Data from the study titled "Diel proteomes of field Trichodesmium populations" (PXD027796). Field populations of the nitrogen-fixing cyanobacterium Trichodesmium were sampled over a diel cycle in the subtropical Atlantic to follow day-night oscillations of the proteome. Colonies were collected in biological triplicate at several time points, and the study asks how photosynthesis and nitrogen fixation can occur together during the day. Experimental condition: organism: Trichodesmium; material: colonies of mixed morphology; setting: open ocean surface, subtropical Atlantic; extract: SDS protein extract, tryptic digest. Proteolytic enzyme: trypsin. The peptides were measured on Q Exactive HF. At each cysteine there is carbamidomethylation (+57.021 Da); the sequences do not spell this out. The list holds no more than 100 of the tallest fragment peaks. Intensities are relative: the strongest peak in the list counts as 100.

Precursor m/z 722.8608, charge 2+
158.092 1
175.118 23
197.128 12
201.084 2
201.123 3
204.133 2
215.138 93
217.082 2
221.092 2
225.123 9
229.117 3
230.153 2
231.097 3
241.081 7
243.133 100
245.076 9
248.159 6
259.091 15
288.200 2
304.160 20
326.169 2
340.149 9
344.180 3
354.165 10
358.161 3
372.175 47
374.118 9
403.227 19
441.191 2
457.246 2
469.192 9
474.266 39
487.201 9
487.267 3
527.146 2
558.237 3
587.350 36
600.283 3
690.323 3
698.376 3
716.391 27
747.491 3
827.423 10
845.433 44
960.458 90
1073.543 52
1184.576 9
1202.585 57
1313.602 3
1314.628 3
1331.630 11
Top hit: LEELDEELAVER, probability 99%
Mods: none
Chemical formula: C61H101N15O25
Calculated monoisotopic mass: 1443.7093 Da
Error: -1.6 ppm
Explained intensity: 92%
Backbone bonds with an ion: 11 of 11
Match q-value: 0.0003
Observed mass: 1443.707 Da
Stretches of unproven order: none
Peak annotations: 243.133 (b2), 215.138 (a2), 960.458 (y8), 1202.585 (y10), 1073.543 (y9), 372.175 (b3), 845.433 (y7), 474.266 (y4), 587.350 (y5), 716.391 (y6), 175.118 (y1), 304.160 (y2), 403.227 (y3), 259.091 (internal EE), 1331.630 (y11), 354.165 (b3-H2O), 827.423 (y7-H2O), 1184.576 (y10-H2O), 374.118 (internal DEE), 225.123 (b2-H2O), 245.076 (internal DE), 340.149 (internal ELD-H2O), 487.201 (internal EELD), 241.081 (internal EE-H2O), 229.117 (internal LD), 344.180 (a3), 231.097 (internal EE-CO), 358.161 (internal ELD), 698.376 (y6-H2O), 600.283 (b5), 201.123 (internal LD-CO), 217.082 (internal DE-CO), 158.092 (y1-NH3)